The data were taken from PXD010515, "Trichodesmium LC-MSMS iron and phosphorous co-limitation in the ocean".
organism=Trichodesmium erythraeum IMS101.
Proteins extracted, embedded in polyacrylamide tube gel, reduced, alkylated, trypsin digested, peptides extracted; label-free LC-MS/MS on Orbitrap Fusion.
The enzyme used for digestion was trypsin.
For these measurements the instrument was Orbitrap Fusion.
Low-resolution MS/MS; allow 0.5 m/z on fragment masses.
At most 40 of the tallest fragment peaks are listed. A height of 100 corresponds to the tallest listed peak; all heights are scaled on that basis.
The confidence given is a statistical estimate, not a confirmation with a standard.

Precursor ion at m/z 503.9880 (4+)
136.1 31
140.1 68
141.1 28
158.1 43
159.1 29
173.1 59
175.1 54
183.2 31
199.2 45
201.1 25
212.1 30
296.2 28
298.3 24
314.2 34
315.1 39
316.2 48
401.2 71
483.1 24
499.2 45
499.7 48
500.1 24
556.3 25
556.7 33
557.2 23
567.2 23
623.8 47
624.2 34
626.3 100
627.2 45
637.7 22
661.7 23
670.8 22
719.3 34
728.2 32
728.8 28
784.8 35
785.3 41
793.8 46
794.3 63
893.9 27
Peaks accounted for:
136.1,Y immonium
175.1,y1
199.2,a2
201.1,y3++
296.2,b3-H2O
314.2,b3
401.2,y3
499.7,prec-H2O++++
556.3,b10++
626.3,y5
627.2,y5 iso1
637.7,b11++
661.7,y11-H2O++
670.8,y11++
728.2,y12++
794.3,y13++
893.9,y15++
Peptide call: ILSLMDEVDGYIPQPER with a calcium ion in place of two protons (+37.947 Da) (unlocalised), probability 90%
Protein match: Elongation factor Tu (tuf, Q118Z2)
Taxon: Trichodesmium erythraeum